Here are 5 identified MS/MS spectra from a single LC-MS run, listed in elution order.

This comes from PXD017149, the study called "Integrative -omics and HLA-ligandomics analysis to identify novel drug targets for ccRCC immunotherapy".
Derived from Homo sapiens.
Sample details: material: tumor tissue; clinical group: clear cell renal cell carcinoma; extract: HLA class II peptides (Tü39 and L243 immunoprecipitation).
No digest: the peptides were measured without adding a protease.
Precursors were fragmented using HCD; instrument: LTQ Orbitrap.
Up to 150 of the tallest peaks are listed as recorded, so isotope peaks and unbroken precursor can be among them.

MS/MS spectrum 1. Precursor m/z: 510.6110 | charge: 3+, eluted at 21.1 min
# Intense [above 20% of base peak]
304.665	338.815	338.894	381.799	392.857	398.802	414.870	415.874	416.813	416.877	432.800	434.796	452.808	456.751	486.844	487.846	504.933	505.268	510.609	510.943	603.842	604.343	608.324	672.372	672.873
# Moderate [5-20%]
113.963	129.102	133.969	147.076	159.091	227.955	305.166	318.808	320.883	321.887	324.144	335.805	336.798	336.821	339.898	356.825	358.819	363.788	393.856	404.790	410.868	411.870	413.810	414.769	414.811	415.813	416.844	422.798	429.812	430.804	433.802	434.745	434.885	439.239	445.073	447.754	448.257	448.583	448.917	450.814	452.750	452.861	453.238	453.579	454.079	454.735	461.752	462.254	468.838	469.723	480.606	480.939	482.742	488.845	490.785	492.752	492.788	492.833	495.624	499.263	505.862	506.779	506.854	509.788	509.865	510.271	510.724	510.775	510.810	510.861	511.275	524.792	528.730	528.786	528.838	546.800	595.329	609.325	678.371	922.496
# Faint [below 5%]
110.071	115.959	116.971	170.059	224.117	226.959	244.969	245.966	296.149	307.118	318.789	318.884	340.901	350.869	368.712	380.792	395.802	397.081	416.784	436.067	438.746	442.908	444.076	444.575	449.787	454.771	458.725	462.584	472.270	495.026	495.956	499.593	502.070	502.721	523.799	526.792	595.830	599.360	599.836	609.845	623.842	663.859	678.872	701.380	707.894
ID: WHKRGGSLPARHQ
Confidence in the match: strong
Alternative assignments: none in contention
Explained peaks:
y5 608.324
y11++ 603.842
parent+++ 510.609
y12++ 672.372
y12++ M+1 672.873
y11++ M+1 604.343
parent-NH3+++ 504.933
y5++ 304.665
parent-NH3+++ M+1 505.268
Imm-W 159.091
b2 324.144
y12+++ 448.583
y5 M+1 609.325
y12+++ M+1 448.917
b8++ 461.752
b8-NH3++ 453.238
b8 922.496
b8++ M+1 462.254
b8-H2O++ 452.750
y11-NH3++ 595.329
y1 147.076
y5++ M+1 305.166
b11++ 623.842
y11-NH3++ M+1 595.830
Imm-H 110.071
a2 296.149
y12-NH3++ 663.859

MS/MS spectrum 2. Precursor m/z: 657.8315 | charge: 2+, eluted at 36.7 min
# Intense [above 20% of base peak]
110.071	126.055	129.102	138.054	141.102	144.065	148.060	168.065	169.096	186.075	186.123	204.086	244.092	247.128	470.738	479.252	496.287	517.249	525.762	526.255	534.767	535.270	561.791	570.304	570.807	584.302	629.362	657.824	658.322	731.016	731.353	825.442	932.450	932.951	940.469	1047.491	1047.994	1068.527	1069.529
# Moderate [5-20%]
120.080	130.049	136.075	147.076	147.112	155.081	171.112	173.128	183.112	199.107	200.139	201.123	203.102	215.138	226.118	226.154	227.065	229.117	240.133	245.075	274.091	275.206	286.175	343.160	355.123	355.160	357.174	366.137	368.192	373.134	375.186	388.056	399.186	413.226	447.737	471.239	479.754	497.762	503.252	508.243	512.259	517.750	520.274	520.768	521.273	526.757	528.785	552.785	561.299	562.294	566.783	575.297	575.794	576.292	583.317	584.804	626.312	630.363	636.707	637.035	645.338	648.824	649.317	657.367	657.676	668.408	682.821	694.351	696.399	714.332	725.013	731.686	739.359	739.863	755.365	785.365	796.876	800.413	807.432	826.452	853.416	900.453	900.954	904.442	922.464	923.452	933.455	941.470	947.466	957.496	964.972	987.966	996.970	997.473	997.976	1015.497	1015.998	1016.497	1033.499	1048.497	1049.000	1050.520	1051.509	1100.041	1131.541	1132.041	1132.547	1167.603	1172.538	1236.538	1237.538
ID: (pyro)-QAGKKSLEDQVE
Confidence in the match: very strong
Alternative assignments: none in contention
Explained peaks:
parent++ M+1 658.322
parent++ 657.824
b10 1068.527
b10++ 534.767
y2 247.128
b8 825.442
y1 148.060
b9++ 470.738
b9 940.469
b10 M+1 1069.529
b10++ M+1 535.270
b11++ 584.302
b5 496.287
b10-NH3++ 526.255
b10-H2O++ 525.762
b7 696.399
b9 M+1 941.470
b11-H2O++ 575.297
parent-NH3++ 649.317
b8 M+1 826.452
b9++ M+1 471.239
b11++ M+1 584.804
b8-H2O 807.432
b9-H2O 922.464
b11 1167.603
y1-H2O 130.049
y3-H2O 357.174
parent-H2O++ 648.824
b10-NH3 1051.509
b10-NH3++ M+1 526.757
b8++ 413.226
y3 375.186
b6 583.317
b9-NH3 923.452
b10-H2O 1050.520
b4 368.192
y8 947.466
b11-H2O++ M+1 575.794
int EDQ-H2O 355.123
a2 155.081
int EDQ 373.134
a7 668.408
y2-H2O 229.117
b11-H2O++ M+2 576.292
y6-H2O 714.332
int DQV 343.160

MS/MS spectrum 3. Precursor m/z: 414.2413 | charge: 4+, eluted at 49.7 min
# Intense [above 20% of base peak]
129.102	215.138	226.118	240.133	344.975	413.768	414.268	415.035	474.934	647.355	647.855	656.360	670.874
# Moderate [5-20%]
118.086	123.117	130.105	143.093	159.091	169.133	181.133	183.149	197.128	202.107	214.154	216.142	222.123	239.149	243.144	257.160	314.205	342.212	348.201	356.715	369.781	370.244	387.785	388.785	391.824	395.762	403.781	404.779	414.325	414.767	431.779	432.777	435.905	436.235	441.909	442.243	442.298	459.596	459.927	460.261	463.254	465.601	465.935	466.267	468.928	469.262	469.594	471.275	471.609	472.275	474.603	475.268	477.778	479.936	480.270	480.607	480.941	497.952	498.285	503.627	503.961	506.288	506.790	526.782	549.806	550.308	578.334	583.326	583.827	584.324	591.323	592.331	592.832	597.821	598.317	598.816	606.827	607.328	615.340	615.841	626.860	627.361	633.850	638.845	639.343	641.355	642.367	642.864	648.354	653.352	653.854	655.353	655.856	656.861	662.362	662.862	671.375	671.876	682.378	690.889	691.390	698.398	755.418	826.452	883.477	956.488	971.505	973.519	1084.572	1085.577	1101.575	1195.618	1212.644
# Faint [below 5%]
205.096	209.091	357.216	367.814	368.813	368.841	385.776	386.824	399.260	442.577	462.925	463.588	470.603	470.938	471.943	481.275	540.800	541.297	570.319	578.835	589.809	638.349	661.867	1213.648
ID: KQIWRIEGSNKVPV
Confidence in the match: very strong
Alternative assignments: none in contention
Explained peaks:
y2 215.138
b11++ 670.874
b2-NH3 240.133
b7-NH3++ 469.262
b12+++ 480.607
b10++ 606.827
int NKV 342.212
b11++ M+1 671.375
b11-NH3++ 662.362
y12-NH3++ 690.889
y1 118.086
b2-H2O 239.149
b11-NH3++ M+1 662.862
b8++ 506.288
b5++ 356.715
b10++ M+1 607.328
int QIWR 584.324
b12+++ M+1 480.941
y12-NH3++ M+1 691.390
b9++ 549.806
b10 1212.644
b7++ 477.778
b3 370.244
b10-NH3++ 598.317
y11-H2O++ 633.850
y2 M+1 216.142
b2 257.160
b5-NH3++ 348.201
y9-NH3++ 463.254
b8++ M+1 506.790
b9++ M+1 550.308
b10-H2O++ 597.821
y3 314.205
Imm-W 159.091
b11++ M+2 671.876
b10-NH3++ M+1 598.816
y4 442.298
b10-NH3 1195.618
y2-H2O 197.128
b9-H2O++ 540.800
b9-H2O++ M+1 541.297
b5++ M+1 357.216
b11-H2O++ 661.867
b10 M+1 1213.648
b12+++ M+2 481.275

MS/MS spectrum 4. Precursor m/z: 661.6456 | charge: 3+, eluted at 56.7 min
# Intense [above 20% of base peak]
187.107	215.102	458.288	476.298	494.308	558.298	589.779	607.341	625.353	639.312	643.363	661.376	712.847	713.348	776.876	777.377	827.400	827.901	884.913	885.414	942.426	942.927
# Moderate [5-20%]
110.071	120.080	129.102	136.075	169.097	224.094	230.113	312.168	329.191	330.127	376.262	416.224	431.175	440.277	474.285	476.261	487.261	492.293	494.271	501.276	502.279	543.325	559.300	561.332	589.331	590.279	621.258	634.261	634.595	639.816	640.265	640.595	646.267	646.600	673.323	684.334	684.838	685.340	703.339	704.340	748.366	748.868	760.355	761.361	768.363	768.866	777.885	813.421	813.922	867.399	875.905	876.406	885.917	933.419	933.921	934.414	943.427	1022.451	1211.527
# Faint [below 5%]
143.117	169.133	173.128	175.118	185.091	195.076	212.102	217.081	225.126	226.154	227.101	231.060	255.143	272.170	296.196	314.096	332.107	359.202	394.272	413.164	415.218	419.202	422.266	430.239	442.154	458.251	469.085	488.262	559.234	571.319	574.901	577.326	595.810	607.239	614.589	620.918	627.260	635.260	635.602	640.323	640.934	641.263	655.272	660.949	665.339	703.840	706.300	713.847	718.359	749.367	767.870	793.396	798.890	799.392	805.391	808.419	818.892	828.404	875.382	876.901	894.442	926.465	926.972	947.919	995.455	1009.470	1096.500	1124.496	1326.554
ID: VDDTQFVRFDSDAASPRG
Confidence in the match: very strong
Alternative assignments: none in contention
Explained peaks:
y17++ 942.426
y17++ M+1 942.927
y16++ 884.913
y16++ M+1 885.414
y13++ 712.847
y15++ 827.400
y14++ 776.876
y15++ M+1 827.901
y13++ M+1 713.348
y14++ M+1 777.377
y6 558.298
a2 187.107
y11++ 589.779
y12++ 639.312
b2 215.102
y8 760.355
y5 487.261
y17-NH3++ 933.921
b3 330.127
y17++ M+2 943.427
y12++ M+1 639.816
Imm-F 120.080
y17-H2O++ 933.419
y16-H2O++ M+1 876.406
y14-NH3++ 768.363
y16-H2O++ 875.905
y4 416.224
y16++ M+2 885.917
y16+++ 590.279
y7 673.323
y13-NH3++ 704.340
y8 M+1 761.361
y14++ M+2 777.885
y10 1022.451
b4 431.175
y14-NH3++ M+1 768.866
y3 329.191
y3-NH3 312.168
int TQ 230.113
y6 M+1 559.300
y15++ M+2 828.404
b4-H2O 413.164
int DT 217.081
y14-H2O++ 767.870
y16-H2O++ M+2 876.901
y13++ M+2 713.847
int DD 231.060
y9 875.382
int DDT-H2O 314.096
int RFD 419.202
b5 559.234
y5 M+1 488.262
int TQ-H2O 212.102
y12++ M+2 640.323
y15-NH3++ 818.892
b6 706.300
int DDT 332.107
int SP 185.091

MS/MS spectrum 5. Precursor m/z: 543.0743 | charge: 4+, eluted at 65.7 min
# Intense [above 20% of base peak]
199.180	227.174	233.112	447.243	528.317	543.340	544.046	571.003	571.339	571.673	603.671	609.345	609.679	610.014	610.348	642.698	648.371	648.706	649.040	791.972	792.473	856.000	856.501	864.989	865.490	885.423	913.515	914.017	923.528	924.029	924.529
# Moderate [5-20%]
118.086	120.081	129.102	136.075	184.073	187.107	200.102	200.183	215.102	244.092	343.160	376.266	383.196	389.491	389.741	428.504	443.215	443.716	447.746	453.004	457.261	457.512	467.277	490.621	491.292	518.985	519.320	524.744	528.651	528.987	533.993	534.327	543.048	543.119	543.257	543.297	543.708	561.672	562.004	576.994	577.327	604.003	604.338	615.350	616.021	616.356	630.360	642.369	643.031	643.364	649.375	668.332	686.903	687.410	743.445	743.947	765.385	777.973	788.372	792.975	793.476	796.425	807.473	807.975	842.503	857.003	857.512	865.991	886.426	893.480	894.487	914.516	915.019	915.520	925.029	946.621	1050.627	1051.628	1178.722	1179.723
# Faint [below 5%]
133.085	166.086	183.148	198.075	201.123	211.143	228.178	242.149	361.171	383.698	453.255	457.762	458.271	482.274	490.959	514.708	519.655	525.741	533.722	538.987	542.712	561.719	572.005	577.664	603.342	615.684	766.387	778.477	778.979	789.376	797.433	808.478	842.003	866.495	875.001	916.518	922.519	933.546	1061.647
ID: ILPPTRPTDKPLRLPLQDV
Confidence in the match: very strong
Alternative assignments: none in contention
Explained peaks:
y17+++ 648.371
y17+++ M+1 648.706
a2 199.180
y16++ 923.528
y17+++ M+2 649.040
y16++ M+1 924.029
y2 233.112
b2 227.174
y16++ M+2 924.529
y1 118.086
y17+++ M+3 649.375
y9 1050.627
int PTRPTD 668.332
a2 M+1 200.183
y2-H2O 215.102
y16++ M+3 925.029
y16+++ 616.021
y3-H2O 343.160
y9 M+1 1051.628
b13++ M+1 743.947
y16+++ M+1 616.356
y10 M+1 1179.723
y10 1178.722
b13++ 743.445
b2 M+1 228.178
y3 361.171
y15++ 875.001